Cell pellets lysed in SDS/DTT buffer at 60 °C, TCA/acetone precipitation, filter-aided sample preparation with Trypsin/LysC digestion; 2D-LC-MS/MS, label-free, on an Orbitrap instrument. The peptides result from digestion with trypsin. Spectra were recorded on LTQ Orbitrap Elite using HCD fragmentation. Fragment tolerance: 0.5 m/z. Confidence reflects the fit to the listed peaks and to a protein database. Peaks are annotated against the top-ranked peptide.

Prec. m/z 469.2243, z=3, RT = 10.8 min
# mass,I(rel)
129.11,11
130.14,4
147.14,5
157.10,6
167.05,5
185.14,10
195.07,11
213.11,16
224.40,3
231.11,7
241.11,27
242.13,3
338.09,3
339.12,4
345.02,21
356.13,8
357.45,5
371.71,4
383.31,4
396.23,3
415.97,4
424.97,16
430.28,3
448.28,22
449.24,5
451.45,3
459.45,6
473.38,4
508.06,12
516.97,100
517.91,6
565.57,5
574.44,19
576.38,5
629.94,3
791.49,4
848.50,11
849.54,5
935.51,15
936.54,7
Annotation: 147.14 y1 +K; 448.28 y4 +PGF; 576.38 y5 +K; 791.49 y7 +SQ; 396.23 y7^2; 848.50 y8 +G; 424.97 y8^2; 935.51 y9 +S; 516.97 y10^2 +P; 345.02 y10^3; 574.44 y11^2 +D; 129.11 y1-18; 430.28 y4-18; 508.06 y10-18^2; 241.11 b2-18; 356.13 b3-18; 231.11 a2; 449.24 y4 M+1; 849.54 y8 M+1; 936.54 y9 M+1
Interpretation: EEDPSGSQKPGFK
How sure: 99%
PTMs: none
Explained intensity: 73%
Precursor neutral mass: 1404.651 Da